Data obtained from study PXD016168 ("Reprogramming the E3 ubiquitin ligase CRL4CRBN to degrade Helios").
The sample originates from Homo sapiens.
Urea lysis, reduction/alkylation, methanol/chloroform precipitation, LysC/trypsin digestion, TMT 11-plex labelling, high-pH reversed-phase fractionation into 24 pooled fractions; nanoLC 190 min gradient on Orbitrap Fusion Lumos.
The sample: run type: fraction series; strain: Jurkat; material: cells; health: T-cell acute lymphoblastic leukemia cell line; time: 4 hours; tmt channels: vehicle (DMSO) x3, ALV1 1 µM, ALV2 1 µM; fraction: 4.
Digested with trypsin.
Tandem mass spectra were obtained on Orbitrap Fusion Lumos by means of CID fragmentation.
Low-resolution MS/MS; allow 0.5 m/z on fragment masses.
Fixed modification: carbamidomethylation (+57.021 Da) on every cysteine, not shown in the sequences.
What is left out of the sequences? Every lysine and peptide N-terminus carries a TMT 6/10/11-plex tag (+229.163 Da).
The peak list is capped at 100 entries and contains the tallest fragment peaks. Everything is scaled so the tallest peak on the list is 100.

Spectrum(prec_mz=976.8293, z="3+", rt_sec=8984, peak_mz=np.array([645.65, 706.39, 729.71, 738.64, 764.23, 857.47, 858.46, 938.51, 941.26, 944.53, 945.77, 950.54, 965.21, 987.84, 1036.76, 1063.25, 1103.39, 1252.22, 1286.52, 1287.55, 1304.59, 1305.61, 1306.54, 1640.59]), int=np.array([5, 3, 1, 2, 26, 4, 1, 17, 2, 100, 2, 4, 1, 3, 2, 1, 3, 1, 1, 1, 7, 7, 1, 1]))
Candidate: VNVTVDYIRPAS(ph)PATETVPAFSER (60%)
Measured neutral mass: 2927.466 Da
Identified fragments: b9++ 645.65 | y6 706.39 | b12-H3PO4++ 764.23 | b6 857.47 | b6 isotope 858.46 | b15-H2O++ 938.51 | p-H3PO4+++ 944.53 | y18-H3PO4++ 987.84 | y18++ 1036.76 | y12 1304.59 | y12 isotope 1305.61